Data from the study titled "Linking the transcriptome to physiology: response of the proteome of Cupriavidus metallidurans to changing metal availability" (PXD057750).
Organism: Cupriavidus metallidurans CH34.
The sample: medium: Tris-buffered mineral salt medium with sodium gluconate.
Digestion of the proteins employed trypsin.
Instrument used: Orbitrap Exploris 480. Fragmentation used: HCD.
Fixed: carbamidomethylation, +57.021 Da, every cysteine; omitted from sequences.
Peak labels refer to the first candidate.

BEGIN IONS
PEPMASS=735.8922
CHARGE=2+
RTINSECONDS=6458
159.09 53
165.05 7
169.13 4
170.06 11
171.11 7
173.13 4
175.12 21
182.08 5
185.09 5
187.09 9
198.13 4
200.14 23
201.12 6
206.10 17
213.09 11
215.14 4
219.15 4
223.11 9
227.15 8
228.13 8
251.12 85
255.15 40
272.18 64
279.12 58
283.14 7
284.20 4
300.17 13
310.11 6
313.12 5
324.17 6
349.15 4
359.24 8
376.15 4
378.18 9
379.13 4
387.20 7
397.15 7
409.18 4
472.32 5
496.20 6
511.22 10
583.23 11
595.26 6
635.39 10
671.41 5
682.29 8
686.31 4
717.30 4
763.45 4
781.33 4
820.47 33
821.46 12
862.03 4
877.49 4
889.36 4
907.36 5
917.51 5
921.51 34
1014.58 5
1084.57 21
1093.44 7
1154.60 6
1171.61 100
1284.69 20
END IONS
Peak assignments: 1171.61 (y10), 272.18 (a2), 159.09 (W immonium), 921.51 (y8), 820.47 (y7), 1084.57 (y9), 175.12 (y1), 1284.69 (y11), 300.17 (b2), 635.39 (y5), 359.24 (y3), 387.20 (b3), 201.12 (internal LS), 1154.60 (y10-NH3), 472.32 (y4), 173.13 (internal LS-CO), 349.15 (internal GQY), 763.45 (y6)
Putative IDs: {"WLSYTGQYLALR": "firm"}
Calculated monoisotopic mass: 1469.7667 Da
Share of listed intensity explained: 46%
Cleavages seen: 10 of 11
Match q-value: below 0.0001
Taxon: Cupriavidus metallidurans
Neutral mass: 1469.770 Da
Stretches of unproven order: A10-L11